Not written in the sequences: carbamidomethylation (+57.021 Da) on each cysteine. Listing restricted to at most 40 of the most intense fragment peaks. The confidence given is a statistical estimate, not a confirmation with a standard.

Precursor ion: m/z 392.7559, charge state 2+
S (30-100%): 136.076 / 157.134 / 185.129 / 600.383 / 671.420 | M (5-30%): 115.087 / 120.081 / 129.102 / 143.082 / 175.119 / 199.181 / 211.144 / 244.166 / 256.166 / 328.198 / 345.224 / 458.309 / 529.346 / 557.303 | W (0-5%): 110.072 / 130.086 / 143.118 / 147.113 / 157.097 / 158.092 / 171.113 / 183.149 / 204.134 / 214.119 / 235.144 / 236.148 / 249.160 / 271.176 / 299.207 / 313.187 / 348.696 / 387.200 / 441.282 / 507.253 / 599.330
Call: LAAALGIR 0.99
Mods: none | Monoisotopic mass: 783.4967 Da | Error: +0.7 ppm | Bonds covered: 6 of 7 | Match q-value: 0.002 | Observed mass: 783.497 Da | Order not fixed by the main ion series: G6-I7
Labelled peaks: y1 +R (175.12), y3 +GI (345.22), y4 +L (458.31), y5 +A (529.35), y6 +A (600.38), y7 +A (671.42), b2 +LA (185.13), b3 +A (256.17), y1-NH3 (158.09), y2-NH3 (271.18), y3-NH3 (328.20), y4-NH3 (441.28), a2 (157.13), internal AA-CO (115.09), internal AA (143.08), internal LG-CO (143.12), internal LG (171.11), internal AAA (214.12), internal AALG (313.19)

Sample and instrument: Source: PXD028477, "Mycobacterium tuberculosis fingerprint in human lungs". The study's record names Homo sapiens and Mycobacterium tuberculosis H37Rv. The digest was prepared with trypsin. Acquisition instrument: Q Exactive HF-X.